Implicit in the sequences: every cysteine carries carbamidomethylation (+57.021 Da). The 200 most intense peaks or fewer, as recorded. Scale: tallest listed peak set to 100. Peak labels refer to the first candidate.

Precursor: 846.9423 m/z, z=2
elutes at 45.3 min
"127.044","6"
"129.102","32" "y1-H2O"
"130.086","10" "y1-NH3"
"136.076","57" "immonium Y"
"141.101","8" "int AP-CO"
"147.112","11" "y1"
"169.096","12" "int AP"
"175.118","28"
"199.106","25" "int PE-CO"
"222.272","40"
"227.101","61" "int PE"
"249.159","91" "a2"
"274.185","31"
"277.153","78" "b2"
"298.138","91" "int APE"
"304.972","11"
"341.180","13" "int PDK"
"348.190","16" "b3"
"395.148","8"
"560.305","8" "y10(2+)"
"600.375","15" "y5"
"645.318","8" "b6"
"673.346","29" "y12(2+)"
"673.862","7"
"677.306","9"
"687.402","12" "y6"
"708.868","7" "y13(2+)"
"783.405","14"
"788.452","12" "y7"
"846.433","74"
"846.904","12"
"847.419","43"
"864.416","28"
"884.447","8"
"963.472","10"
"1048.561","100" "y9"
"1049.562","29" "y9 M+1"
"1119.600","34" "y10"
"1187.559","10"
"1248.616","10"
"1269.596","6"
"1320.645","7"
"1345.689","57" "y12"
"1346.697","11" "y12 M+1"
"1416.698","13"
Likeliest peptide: IYAPEAPYTSPDKLK
Conf.: very strong
Modified residues: none | Elemental formula: C79H121N17O24 | Calculated monoisotopic mass: 1691.8770 Da | Intensity explained: 69% | Bond coverage: 8 of 14 | Taxon: Mus musculus

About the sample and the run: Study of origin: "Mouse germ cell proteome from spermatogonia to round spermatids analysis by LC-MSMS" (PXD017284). Sample: Mus musculus. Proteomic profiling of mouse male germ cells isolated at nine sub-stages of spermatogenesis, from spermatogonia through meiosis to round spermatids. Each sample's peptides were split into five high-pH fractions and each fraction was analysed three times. Sample conditions: material: male germ cells; fraction: fraction 3. The sample was digested using trypsin. MS2 spectra: HCD, acquired on Q Exactive HF.